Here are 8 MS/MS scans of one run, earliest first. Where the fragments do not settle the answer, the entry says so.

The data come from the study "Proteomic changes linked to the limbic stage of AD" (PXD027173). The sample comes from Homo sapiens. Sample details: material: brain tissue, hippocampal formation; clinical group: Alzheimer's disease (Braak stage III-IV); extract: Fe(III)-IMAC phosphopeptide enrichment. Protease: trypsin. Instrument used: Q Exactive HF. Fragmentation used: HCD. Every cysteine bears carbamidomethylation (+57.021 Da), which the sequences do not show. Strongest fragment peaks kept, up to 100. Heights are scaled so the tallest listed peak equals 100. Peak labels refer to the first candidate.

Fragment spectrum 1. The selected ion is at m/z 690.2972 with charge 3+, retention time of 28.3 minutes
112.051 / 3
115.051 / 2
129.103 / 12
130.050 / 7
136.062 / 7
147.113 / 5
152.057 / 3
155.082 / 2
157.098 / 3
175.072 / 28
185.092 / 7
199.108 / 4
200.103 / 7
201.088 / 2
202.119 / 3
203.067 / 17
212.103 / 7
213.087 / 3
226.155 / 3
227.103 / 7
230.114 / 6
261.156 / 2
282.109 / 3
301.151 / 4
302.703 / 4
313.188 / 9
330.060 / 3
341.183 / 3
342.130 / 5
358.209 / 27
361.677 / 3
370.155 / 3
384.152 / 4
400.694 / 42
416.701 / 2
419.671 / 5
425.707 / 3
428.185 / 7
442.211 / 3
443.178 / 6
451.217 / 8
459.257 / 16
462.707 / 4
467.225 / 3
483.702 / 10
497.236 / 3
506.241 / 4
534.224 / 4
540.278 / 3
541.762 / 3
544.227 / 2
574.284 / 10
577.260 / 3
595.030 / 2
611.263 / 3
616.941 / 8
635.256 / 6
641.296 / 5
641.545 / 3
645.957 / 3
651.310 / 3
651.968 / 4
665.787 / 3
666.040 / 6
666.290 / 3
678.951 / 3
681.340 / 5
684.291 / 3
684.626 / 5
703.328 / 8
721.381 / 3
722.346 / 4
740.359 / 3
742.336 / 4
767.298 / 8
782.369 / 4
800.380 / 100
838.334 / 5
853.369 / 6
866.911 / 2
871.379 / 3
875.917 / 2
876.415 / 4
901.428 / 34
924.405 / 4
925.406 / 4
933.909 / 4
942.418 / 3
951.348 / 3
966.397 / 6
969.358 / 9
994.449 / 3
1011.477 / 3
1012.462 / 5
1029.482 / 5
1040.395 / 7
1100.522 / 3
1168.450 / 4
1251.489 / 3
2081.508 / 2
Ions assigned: 147.113: y1+, 261.156: y2+, 358.209: y3+, 459.257: y4+, 574.284: y5+, 703.328: y6+, 800.380: y7+, 400.694: y7++, 901.428: y8+, 451.217: y8++, 1029.482: y9+, 1100.522: y10+, 933.909: y17++, 203.067: b2+, 969.358: b9+, 1040.395: b10+, 1168.450: b11+, 635.256: b12++, 129.103: y1-H2O+, 341.183: y3-NH3+, 782.369: y7-H2O+, 442.211: y8-H2O++, 1011.477: y9-H2O+, 1012.462: y9-NH3+, 506.241: y9-H2O++, 541.762: y10-H2O++, 925.406: y17-NH3++, 282.109: b3-H2O+, 497.236: b5-H2O+, 742.336: b8-H3PO4+, 871.379: b9-H3PO4+, 951.348: b9-H2O+, 942.418: b10-H3PO4+, 1251.489: b12-H2O+, 175.072: a2+, 684.291: precursor-H2O+++, 684.626: precursor-NH3+++, 157.098: internal SP-CO, 185.092: internal SP, 199.108: internal TP, 200.103: internal AQ, 201.088: internal AE, 202.119: internal QT-CO, 212.103: internal PN, 227.103: internal PE, 230.114: internal QT, 301.151: internal AQT, 313.188: internal PSK, 342.130: internal PED, 443.178: internal TPED
Sequence: DSPSKSS[Phospho]AEAQTPEDTPNK (prob. 0.35); else DSPS[Phospho]KSSAEAQTPEDTPNK (prob. 0.35); else DSPSKS[Phospho]SAEAQTPEDTPNK (prob. 0.30)

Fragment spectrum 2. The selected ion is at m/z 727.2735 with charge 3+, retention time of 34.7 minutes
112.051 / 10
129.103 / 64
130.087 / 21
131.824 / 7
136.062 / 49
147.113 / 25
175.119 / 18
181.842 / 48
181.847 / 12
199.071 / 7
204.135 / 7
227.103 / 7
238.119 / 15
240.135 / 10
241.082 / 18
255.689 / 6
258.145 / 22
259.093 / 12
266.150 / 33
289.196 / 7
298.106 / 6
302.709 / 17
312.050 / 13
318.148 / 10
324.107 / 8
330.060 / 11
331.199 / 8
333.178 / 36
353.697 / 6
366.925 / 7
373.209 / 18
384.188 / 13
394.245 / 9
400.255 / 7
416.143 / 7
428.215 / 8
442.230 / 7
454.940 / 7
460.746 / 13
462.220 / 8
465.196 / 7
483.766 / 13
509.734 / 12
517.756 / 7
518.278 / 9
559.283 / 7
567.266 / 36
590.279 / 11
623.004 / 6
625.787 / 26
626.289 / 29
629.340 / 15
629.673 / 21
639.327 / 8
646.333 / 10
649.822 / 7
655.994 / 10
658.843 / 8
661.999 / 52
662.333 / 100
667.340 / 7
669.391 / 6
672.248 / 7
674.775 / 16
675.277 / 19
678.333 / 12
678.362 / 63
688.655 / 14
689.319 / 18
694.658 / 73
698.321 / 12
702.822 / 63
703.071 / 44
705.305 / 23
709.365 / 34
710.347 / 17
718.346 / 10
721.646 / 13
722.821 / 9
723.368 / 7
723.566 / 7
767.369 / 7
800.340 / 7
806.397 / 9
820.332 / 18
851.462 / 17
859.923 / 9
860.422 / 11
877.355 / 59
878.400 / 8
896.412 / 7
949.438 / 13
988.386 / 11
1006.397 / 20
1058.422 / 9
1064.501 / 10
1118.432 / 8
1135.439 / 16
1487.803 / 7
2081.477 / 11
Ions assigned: 147.113: y1+, 333.178: y3+, 462.220: y4+, 590.279: y5+, 705.305: y6+, 820.332: y7+, 877.355: y8+, 1006.397: y9+, 1135.439: y10+, 258.145: b3+, 129.103: y1-H2O+, 130.087: y1-NH3+, 988.386: y9-H2O+, 240.135: b3-H2O+, 428.215: b5-H3PO4+
Sequence: TGVTS[Phospho]TSDSEEEGDDQEGEK (prob. 0.25); else TGVTSTSDS[Phospho]EEEGDDQEGEK (prob. 0.15); else TGVTSTS[Phospho]DSEEEGDDQEGEK (prob. 0.15); else TGVT[Phospho]STSDSEEEGDDQEGEK (prob. 0.15)

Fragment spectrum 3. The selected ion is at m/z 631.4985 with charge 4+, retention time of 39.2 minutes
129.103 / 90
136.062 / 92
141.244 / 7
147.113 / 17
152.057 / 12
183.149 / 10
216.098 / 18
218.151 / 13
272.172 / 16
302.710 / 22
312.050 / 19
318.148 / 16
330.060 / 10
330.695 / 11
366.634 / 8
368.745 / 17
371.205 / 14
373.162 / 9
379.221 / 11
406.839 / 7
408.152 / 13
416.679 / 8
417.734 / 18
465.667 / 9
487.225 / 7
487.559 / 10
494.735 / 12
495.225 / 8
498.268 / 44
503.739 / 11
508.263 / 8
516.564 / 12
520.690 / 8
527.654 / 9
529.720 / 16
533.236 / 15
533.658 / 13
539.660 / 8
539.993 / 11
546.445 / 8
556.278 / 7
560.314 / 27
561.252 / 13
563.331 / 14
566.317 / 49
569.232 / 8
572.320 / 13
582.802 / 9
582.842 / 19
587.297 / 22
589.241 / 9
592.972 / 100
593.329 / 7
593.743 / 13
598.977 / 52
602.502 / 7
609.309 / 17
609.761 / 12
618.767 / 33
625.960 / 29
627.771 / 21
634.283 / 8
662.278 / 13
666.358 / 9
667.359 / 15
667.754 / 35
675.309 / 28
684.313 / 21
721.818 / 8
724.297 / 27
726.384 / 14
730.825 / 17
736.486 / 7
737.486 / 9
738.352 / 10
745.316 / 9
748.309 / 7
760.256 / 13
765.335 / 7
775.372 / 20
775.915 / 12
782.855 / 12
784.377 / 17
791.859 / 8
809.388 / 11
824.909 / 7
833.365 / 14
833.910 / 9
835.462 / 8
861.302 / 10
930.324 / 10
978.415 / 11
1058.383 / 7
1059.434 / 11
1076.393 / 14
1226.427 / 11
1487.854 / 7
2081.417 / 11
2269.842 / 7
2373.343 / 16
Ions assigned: 147.113: y1+, 371.205: y3+, 508.263: y4+, 609.309: y5+, 738.352: y6+, 809.388: y7+, 667.754: y11++, 724.297: y12++, 760.256: b6+, 861.302: b7+, 1076.393: b9+, 129.103: y1-H2O+, 503.739: y9-H3PO4++, 561.252: y10-H3PO4++, 618.767: y11-H3PO4++, 675.309: y12-H3PO4++, 782.855: y14-H3PO4++, 533.236: b5-H3PO4+, 662.278: b6-H3PO4+, 930.324: b8-H2O+, 465.667: b8-H2O++, 978.415: b9-H3PO4+, 1058.383: b9-H2O+
Sequence: GKDS[Phospho]YETSQLDDQS[Phospho]AETHSHK (prob. 0.99)

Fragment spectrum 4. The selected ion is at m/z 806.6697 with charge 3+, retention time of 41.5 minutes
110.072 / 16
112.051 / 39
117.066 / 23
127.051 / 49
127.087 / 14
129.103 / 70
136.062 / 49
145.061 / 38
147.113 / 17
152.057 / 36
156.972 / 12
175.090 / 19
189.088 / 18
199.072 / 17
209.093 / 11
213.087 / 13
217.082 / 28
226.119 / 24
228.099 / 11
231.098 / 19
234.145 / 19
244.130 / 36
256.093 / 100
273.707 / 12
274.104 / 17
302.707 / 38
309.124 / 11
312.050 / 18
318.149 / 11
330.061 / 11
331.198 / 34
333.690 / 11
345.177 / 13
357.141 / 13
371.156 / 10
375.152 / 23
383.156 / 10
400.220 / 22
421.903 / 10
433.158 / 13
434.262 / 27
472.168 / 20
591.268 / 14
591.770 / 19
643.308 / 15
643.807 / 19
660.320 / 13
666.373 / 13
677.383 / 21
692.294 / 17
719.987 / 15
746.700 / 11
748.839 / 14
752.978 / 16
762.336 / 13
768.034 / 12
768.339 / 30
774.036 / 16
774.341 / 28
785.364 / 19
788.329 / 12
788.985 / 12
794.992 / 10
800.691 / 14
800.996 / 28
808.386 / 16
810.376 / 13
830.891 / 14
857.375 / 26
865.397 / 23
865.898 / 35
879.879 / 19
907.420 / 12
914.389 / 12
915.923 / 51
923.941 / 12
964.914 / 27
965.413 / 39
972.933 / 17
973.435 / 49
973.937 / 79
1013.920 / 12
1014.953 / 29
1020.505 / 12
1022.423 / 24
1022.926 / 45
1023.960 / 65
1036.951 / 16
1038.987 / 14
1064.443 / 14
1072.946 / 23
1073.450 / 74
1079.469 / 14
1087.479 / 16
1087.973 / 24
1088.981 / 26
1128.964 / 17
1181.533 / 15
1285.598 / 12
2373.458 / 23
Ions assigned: 147.113: y1+, 234.145: y2+, 434.262: y4+, 677.383: y6+, 692.294: y12++, 748.839: y13++, 914.389: y16++, 964.914: y17++, 1022.423: y18++, 1072.946: y19++, 145.061: b2+, 274.104: b3+, 375.152: b4+, 129.103: y1-H2O+, 1285.598: y12-H3PO4+, 643.308: y12-H3PO4++, 865.397: y16-H3PO4++, 915.923: y17-H3PO4++, 973.435: y18-H3PO4++, 1013.920: y18-NH3++, 1023.960: y19-H3PO4++, 1064.443: y19-NH3++, 1128.964: y20-NH3++, 127.051: b2-H2O+, 256.093: b3-H2O+, 357.141: b4-H2O+, 472.168: b5-H2O+, 117.066: a2+, 800.996: precursor-NH3+++, 433.158: internal SETD, 110.072: imm(H), 643.807: y12-H3PO4++ M+1, 865.898: y16-H3PO4++ M+1, 965.413: y17++ M+1, 973.937: y18-H3PO4++ M+1, 1022.926: y18++ M+1
Sequence: GSETDTDSEIHESAS[Phospho]DKDSLSK (prob. 0.55); else GSETDTDSEIHES[Phospho]ASDKDSLSK (prob. 0.40)

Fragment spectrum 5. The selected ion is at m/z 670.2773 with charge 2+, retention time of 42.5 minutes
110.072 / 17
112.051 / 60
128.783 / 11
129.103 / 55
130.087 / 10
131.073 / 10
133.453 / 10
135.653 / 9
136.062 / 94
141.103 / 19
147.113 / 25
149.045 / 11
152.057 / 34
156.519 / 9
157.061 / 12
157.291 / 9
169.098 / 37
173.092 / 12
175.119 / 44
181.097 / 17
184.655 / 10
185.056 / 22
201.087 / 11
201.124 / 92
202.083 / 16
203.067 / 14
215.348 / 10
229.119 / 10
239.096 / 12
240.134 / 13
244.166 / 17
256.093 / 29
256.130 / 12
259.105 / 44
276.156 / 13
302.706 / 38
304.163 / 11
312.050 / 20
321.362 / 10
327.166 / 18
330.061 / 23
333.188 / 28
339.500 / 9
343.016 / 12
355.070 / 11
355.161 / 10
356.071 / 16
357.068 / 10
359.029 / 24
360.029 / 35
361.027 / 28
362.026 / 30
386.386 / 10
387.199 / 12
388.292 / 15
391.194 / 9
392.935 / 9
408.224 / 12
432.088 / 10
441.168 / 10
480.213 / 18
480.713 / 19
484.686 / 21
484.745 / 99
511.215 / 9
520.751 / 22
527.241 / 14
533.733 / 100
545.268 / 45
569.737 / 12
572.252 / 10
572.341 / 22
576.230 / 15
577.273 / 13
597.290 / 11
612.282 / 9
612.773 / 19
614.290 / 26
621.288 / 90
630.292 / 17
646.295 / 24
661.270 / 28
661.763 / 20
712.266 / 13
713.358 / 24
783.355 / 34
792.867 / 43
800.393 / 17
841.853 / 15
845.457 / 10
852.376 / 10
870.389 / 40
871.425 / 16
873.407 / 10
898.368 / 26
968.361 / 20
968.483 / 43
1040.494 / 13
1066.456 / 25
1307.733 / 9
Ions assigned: 175.119: y1+, 304.163: y2+, 391.194: y3+, 577.273: y4+, 441.168: y6++, 968.361: y7+, 484.686: y7++, 569.737: y9++, 202.083: b2+, 259.105: b3+, 646.295: y5-H3PO4+, 783.355: y6-H3PO4+, 870.389: y7-H3PO4+, 1040.494: y9-H3PO4+, 520.751: y9-H3PO4++, 185.056: b2-NH3+, 355.161: b4-NH3+, 621.288: precursor-H3PO4++, 661.270: precursor-H2O++, 661.763: precursor-NH3++, 110.072: imm(H)
Sequence: SNGLSHS[Phospho]WSER (prob. 0.99)

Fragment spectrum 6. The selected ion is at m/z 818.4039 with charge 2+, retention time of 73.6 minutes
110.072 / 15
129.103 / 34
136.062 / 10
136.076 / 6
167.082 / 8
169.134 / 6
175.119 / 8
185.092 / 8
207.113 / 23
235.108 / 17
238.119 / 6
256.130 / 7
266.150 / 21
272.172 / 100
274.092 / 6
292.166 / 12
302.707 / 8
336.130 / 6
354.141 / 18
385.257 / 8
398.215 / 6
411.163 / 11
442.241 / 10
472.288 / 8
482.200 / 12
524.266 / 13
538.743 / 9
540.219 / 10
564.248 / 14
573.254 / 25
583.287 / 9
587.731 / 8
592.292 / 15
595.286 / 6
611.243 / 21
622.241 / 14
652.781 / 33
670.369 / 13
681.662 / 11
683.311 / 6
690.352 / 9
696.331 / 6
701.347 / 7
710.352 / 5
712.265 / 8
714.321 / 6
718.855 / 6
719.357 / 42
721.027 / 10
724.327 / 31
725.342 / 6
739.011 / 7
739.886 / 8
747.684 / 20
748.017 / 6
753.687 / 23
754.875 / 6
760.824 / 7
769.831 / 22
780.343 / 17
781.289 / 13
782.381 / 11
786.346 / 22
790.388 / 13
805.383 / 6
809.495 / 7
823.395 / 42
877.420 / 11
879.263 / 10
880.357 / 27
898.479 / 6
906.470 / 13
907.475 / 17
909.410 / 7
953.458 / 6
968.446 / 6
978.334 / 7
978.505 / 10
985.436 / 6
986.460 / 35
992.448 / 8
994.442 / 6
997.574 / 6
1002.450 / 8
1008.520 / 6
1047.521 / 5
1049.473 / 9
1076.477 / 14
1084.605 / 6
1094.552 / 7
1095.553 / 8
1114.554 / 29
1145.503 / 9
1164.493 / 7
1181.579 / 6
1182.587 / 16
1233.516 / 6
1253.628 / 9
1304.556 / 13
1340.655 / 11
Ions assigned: 411.163: y3+, 482.200: y4+, 595.286: y5+, 906.470: y8+, 1094.552: y10+, 1181.579: y11+, 718.855: y14++, 129.103: y1-H2O+, 690.352: y6-H2O+, 1095.553: y10+ M+1
Sequence: GAAPSASSTPTIIAS[Phospho]PK (prob. 0.90)

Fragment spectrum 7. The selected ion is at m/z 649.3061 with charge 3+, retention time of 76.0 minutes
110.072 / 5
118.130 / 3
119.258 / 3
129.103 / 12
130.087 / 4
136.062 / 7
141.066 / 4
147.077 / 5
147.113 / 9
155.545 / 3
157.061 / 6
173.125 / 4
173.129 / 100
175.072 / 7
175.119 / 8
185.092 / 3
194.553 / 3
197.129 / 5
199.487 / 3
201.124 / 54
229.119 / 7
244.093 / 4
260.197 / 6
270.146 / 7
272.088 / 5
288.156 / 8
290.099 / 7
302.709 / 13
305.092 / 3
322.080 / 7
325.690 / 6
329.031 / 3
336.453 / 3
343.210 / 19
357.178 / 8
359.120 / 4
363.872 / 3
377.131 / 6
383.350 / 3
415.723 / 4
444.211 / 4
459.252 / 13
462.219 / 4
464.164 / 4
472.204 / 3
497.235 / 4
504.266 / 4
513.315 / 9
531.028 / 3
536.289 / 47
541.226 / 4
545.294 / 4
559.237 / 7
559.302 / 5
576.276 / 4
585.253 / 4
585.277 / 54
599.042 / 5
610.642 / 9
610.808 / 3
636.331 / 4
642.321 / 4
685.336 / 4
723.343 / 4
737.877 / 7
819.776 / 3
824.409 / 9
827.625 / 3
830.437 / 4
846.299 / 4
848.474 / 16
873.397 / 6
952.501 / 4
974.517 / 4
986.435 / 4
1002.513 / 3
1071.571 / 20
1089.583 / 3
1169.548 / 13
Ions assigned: 175.119: y1+, 343.210: y3+, 513.315: y5+, 325.690: y6++, 848.474: y8+, 1169.548: y11+, 585.277: y11++, 685.336: y13++, 873.397: y17++, 201.124: b2+, 288.156: b3+, 462.219: b5+, 459.252: y9-H3PO4++, 974.517: y10-H3PO4+, 1071.571: y11-H3PO4+, 536.289: y11-H3PO4++, 576.276: y11-H2O++, 824.409: y17-H3PO4++, 270.146: b3-H2O+, 357.178: b4-H2O+, 444.211: b5-H2O+, 559.237: b6-H2O+, 173.129: a2+, 147.077: internal SS-CO, 157.061: internal SS-H2O, 175.072: internal SS, 272.088: internal SSD-H2O, 290.099: internal SSD, 322.080: internal PGS[Phospho], 377.131: internal SSSD, 110.072: imm(H)
Sequence: SLSSSDSLPGS[Phospho]PTHGLPAR (prob. 0.99)

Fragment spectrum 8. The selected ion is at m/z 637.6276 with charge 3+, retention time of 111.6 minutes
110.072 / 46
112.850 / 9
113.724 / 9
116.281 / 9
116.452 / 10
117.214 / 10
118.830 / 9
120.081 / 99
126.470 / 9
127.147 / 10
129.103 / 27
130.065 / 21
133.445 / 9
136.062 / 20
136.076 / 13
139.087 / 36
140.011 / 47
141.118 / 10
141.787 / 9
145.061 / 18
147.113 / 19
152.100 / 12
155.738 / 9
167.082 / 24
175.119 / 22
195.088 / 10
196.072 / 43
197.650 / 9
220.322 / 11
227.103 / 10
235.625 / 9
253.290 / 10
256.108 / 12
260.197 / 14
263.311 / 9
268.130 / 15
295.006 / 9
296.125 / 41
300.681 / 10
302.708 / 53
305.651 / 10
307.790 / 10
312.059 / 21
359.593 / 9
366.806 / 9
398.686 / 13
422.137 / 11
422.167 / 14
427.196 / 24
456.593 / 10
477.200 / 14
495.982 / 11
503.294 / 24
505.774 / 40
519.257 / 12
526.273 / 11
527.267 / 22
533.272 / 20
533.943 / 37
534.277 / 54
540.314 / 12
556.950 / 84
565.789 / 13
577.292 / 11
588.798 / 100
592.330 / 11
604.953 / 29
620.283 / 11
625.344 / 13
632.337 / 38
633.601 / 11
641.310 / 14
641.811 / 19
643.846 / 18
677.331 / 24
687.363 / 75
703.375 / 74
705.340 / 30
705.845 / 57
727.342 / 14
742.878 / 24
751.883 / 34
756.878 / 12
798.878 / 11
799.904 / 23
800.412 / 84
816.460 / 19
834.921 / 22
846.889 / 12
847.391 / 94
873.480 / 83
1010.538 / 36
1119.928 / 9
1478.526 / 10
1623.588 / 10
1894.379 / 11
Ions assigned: 175.119: y1+, 503.294: y4+, 632.337: y5+, 703.375: y6+, 816.460: y7+, 873.480: y8+, 1010.538: y9+, 505.774: y9++, 643.846: y11++, 687.363: y12++, 751.883: y13++, 800.412: y14++, 533.943: y14+++, 145.061: b2+, 312.059: b3+, 742.878: y13-H2O++, 834.921: y15-H3PO4++, 477.200: internal PESY, 727.342: internal PESYIH, 110.072: imm(H), 136.076: imm(Y), 534.277: y14+++ M+1
Sequence: GSS[Phospho]PESYIHGIAESQLR (prob. 0.99)